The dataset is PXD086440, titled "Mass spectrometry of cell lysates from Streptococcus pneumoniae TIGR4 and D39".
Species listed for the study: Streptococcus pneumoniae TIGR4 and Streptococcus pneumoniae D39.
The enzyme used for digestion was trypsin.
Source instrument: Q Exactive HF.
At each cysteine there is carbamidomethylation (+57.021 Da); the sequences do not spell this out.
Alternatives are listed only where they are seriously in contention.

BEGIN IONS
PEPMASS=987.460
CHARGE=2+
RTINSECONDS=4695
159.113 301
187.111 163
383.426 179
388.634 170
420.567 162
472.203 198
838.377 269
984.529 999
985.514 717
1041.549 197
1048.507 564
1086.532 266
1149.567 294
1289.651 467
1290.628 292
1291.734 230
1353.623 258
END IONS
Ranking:
  SVDTSMGFTPLGGIM[Oxidation]MGTR, very low
  SVDTSMGFTPLGGIMM[Oxidation]GTR, very low
The site of the modification is ambiguous.
Fragment ions (top candidate): 838.377 (y8), 1048.507 (y10), 1149.567 (y11), 187.111 (b2), 984.529 (y10-CH4SO), 472.203 (b5-H2O), 159.113 (a2)